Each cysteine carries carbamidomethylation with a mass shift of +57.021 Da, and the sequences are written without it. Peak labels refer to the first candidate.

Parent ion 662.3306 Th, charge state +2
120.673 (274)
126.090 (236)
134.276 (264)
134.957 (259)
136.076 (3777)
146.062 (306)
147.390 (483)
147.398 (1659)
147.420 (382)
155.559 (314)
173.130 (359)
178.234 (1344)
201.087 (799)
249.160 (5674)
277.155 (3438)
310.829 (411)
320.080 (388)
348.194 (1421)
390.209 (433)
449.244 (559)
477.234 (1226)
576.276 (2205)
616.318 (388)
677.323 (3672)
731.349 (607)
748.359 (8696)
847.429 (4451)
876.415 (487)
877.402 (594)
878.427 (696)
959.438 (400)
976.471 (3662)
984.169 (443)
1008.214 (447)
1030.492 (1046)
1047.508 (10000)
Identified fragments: {"y3": 390.209, "y5": 576.276, "y6": 677.323, "y7": 748.359, "y8": 847.429, "y9": 976.471, "y10": 1047.508, "b2": 277.155, "b3": 348.194, "b4": 477.234, "y9-NH3": 959.438, "a2": 249.160, "a4": 449.244, "internal AE": 201.087, "immonium Y": 136.076}
Peptide candidates:
#1 YLAEVATGETRN: near certain
Precursor error: +0.0 ppm; Matched intensity: 82%; Backbone bonds with an ion: 7 of 11; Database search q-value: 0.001; Measured neutral mass: 1322.647 Da

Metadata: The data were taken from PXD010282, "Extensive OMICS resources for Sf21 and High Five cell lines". The study's record names Spodoptera frugiperda and Trichoplusia ni. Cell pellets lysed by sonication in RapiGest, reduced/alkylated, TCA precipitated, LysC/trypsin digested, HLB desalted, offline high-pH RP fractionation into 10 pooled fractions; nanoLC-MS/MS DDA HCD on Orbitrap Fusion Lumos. The sample: strain: High Five; material: cells; extract: tryptic peptides, high pH reversed-phase prefractionated; method: MaxQuant Andromeda peak list, HCD FTMS. The protein sample was treated with trypsin for digestion. Processing: isotope clusters collapsed and converted to charge 1; other peaks left as measured.